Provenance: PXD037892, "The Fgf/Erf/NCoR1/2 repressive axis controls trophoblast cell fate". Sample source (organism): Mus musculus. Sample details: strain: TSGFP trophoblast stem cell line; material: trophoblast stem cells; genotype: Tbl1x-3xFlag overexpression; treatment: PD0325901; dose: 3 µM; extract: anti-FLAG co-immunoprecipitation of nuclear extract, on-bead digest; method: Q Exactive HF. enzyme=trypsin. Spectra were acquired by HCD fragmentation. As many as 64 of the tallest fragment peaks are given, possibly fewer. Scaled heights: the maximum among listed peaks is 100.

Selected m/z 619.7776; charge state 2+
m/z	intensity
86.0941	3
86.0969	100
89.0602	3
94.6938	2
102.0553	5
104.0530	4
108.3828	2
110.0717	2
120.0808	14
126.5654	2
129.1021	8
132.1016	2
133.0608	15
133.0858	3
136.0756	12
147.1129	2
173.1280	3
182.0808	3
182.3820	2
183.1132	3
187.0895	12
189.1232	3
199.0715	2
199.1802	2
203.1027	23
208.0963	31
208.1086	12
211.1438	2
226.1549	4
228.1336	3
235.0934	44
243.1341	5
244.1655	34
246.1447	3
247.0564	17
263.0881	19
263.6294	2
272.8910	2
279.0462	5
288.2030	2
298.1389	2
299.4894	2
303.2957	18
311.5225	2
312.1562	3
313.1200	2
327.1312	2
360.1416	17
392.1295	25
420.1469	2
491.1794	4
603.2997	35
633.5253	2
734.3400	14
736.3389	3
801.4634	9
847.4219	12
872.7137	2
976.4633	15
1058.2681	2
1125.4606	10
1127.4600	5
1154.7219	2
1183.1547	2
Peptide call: IC[+45.9877]ELMPC[+45.9877]LPK
Match confidence: near certain, 99%
Mods: methylthio (MMTS) blocking on C2 and methylthio (MMTS) blocking on C7
Formula: C52H91N11O13S5
Intensity explained: 62%
Protein's organism: Mus musculus
Termini: one end was not made by the enzyme
Peaks accounted for: 86.0969: immonium L/I, 102.0553: immonium E, 104.0530: immonium M, 129.1021: y1-H2O, 147.1129: y1, 211.1438: internal LP, 226.1549: y2-H2O, 235.0934: a2, 243.1341: internal EL, 244.1655: y2, 247.0564: internal PC[+45.9877], 263.0881: b2, 279.0462: internal C[+45.9877]E, 360.1416: internal PC[+45.9877]L, 392.1295: b3, 491.1794: internal LMPC[+45.9877], 603.2997: y5, 734.3400: y6, 847.4219: y7, 976.4633: y8, 1125.4606: y9